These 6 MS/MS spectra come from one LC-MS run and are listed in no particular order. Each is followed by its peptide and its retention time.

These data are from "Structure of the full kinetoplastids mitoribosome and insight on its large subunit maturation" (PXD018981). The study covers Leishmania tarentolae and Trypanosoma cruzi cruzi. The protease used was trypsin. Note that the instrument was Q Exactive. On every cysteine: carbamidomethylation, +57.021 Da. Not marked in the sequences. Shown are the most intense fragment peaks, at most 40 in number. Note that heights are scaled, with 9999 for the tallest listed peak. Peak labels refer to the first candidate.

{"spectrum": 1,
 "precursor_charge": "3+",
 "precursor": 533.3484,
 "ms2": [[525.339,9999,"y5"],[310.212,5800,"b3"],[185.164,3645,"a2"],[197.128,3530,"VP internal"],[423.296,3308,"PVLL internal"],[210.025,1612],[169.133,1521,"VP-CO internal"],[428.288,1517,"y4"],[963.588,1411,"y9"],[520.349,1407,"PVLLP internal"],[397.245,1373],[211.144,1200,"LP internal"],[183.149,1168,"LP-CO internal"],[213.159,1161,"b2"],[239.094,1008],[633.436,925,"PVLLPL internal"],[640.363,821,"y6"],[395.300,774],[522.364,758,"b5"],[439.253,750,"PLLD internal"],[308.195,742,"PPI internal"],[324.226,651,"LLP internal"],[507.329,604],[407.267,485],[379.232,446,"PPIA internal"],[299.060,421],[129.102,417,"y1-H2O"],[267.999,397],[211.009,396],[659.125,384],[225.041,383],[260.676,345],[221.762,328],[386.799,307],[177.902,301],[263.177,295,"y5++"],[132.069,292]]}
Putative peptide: LVPVLLPLLDPPIAK, 99%
Recorded at 139.3 min

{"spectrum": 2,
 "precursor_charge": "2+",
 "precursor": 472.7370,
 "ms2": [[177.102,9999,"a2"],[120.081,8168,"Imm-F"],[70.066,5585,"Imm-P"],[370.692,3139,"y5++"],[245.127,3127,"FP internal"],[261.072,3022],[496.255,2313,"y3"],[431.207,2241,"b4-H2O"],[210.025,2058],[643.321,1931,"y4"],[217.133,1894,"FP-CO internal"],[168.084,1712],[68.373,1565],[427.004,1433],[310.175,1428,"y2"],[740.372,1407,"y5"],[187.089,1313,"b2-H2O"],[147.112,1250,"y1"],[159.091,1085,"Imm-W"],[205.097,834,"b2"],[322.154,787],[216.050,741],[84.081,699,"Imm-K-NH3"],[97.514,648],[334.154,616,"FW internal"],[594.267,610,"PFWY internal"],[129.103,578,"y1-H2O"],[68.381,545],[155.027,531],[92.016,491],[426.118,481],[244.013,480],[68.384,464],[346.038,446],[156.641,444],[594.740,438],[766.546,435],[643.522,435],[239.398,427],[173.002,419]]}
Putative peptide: GFPFWYK, 98%
Recorded at 127.8 min

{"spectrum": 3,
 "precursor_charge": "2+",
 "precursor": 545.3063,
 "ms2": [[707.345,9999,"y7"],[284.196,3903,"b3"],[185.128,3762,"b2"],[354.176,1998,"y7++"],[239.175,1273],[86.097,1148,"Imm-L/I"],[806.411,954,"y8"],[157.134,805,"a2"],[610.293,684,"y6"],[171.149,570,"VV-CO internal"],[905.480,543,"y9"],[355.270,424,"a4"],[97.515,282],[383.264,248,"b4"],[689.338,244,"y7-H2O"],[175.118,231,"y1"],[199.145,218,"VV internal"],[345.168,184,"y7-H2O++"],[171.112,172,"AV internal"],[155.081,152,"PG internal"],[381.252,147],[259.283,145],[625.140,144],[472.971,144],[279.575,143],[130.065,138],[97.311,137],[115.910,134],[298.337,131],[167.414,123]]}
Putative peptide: LAVVPGSSFGR, 99%
Recorded at 86.3 min

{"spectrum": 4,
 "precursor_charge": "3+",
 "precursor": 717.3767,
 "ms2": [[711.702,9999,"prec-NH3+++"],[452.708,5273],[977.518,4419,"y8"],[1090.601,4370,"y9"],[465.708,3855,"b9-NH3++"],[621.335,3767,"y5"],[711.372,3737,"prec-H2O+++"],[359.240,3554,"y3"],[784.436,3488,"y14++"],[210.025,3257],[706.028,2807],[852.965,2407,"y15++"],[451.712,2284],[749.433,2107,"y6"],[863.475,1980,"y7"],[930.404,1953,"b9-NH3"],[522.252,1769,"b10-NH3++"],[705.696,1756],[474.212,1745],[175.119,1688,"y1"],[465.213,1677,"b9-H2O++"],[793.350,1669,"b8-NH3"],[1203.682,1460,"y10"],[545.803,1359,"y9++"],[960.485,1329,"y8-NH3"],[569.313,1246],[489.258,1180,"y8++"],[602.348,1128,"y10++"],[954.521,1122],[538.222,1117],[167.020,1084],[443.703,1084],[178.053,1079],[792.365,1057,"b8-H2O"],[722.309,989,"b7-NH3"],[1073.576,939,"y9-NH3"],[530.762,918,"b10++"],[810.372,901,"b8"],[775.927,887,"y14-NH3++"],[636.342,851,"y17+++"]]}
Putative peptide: QDTTHGVAHLLNNKFDIAR, 99%
Recorded at 95.8 min

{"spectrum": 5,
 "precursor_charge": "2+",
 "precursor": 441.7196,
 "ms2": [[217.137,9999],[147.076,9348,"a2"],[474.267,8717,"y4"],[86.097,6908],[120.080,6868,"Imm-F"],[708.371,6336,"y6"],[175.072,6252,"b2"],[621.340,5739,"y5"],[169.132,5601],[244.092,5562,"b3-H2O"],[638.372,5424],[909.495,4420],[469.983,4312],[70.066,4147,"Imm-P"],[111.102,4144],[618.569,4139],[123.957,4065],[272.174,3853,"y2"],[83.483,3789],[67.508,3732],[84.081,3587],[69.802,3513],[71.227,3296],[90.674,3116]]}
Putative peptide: SSSFTTPR, 99%
Recorded at 37.6 min

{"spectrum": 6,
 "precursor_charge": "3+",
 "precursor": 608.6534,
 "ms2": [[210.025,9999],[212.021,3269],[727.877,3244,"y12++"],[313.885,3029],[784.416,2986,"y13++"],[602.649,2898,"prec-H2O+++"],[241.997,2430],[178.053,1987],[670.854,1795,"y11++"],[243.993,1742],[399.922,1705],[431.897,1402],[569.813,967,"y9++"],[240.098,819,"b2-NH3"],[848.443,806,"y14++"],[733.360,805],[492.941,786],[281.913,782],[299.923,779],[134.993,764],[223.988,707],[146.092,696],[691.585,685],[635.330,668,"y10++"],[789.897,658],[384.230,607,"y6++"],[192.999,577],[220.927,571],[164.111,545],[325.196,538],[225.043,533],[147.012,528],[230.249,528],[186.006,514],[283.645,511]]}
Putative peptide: QQLNAMLEEERLPPR, 99%
Recorded at 94.5 min